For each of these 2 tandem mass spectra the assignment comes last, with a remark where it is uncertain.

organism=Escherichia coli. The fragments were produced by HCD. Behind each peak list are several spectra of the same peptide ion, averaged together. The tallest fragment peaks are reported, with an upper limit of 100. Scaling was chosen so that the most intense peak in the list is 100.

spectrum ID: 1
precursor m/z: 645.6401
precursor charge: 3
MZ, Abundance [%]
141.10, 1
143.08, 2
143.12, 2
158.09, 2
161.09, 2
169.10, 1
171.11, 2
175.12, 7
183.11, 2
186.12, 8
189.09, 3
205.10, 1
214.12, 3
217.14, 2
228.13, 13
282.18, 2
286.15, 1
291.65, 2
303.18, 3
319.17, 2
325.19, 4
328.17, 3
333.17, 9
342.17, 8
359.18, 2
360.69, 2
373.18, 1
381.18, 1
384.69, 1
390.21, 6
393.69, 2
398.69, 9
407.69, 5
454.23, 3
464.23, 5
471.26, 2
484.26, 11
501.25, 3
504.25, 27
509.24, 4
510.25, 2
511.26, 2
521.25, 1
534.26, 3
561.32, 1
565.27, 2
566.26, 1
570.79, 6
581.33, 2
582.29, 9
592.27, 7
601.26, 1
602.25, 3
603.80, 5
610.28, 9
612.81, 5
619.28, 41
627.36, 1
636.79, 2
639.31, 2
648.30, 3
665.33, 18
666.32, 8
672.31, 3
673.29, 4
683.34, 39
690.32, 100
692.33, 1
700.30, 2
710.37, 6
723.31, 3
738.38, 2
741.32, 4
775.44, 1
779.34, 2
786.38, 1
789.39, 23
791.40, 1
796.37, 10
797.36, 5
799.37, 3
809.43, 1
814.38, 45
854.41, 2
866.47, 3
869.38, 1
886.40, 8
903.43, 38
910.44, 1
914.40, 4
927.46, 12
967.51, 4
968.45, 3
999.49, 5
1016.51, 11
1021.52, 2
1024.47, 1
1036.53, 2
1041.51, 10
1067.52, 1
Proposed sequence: MIQEQTM[+57.0215]LNVADNSGAR
Estimated probability: 0.50
Other possibilities: [+57.0215]-MIQEQTMLNVADNSGAR, 0.25; M[+57.0215]IQEQTMLNVADNSGAR, 0.10; MIQE[+57.0215]QTMLNVADNSGAR, 0.10
Species: Escherichia coli
Fragment matches, taking the likeliest candidate: internal VA-CO 143.12 | y1-NH3 158.09 | internal VA 171.11 | y1 175.12 | internal NV-CO 186.12 | internal NV 214.12 | a2 217.14 | internal LN 228.13 | y3-NH3 286.15 | y3 303.18 | y4 390.21 | y5 504.25 | y6-NH3 602.25 | y6 619.28 | y7-H2O 672.31 | y7-NH3 673.29 | y7 690.32 | y8 789.39 | y9-NH3 886.40 | y9 903.43 | y10-NH3 999.49 | y10 1016.51

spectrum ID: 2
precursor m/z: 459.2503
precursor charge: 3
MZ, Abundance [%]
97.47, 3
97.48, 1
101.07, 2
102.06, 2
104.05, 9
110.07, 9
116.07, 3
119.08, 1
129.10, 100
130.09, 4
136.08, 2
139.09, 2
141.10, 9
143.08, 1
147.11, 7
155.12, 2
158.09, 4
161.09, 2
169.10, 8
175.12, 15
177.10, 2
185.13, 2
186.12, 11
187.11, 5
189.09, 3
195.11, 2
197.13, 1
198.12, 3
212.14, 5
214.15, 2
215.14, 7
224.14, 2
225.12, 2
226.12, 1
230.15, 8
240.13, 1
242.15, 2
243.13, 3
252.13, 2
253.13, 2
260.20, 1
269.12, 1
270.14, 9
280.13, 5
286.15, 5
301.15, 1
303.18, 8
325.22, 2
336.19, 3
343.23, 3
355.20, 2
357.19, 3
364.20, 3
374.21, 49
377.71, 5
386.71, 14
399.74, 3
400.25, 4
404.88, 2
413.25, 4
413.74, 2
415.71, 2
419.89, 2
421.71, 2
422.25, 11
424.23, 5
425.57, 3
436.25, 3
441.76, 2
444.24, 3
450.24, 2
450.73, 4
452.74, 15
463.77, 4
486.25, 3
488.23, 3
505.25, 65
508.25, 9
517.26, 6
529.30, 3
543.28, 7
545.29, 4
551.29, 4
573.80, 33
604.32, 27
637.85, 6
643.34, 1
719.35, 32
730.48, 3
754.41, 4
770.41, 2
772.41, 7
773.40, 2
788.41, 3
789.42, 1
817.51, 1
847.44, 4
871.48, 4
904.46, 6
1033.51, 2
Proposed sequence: TKLE[+57.0215]KDVMAQR
Estimated probability: 0.60
Other possibilities: TKLEK[+57.0215]DVMAQR, 0.35
Species: Escherichia coli
Fragment matches, taking the likeliest candidate: Q immonium 101.07 | M immonium 104.05 | y1-NH3 158.09 | y1 175.12 | b2-H2O 212.14 | b2 230.15 | y4^2 253.13 | y2-NH3 286.15 | y2 303.18 | b3-H2O 325.22 | b3 343.23 | y3-NH3 357.19 | y3 374.21 | b6-H2O^2 377.71 | b6^2 386.71 | y7-NH3^2 415.71 | y7^2 424.23 | y10^3 425.57 | b7^2 436.25 | y4-NH3 488.23 | y4 505.25 | y8-H2O^2 508.25 | y8^2 517.26 | b4 529.30 | internal LE[+57.0215]KD 543.28 | y9^2 573.80 | y5 604.32 | y10^2 637.85 | y6 719.35 | b6-H2O 754.41 | b6 772.41 | y7 847.44 | y8 1033.51